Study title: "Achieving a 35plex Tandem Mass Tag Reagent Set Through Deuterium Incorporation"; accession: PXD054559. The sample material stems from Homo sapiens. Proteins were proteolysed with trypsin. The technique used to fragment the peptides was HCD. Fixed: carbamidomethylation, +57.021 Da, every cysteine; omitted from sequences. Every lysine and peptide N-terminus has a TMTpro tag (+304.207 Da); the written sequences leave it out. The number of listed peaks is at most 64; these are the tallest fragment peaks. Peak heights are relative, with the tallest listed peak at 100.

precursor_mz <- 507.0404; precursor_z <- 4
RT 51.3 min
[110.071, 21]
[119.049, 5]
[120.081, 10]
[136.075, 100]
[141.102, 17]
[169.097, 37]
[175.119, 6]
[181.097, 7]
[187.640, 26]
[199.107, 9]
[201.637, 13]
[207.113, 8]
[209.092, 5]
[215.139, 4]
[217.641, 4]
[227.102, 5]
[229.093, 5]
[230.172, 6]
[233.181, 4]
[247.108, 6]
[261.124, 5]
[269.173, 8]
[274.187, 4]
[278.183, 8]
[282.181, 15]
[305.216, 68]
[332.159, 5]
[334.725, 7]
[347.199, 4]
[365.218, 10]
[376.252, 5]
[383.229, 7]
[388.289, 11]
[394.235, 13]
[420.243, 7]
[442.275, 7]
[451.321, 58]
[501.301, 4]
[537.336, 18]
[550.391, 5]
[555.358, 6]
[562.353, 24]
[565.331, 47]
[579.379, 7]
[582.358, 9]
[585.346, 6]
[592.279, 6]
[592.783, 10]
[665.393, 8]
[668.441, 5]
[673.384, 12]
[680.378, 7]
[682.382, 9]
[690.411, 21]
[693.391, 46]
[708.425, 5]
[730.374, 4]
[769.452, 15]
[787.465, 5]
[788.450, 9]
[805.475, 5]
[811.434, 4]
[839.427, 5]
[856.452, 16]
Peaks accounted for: -
Likeliest peptide: unknown
Neutral mass: 2024.132 Da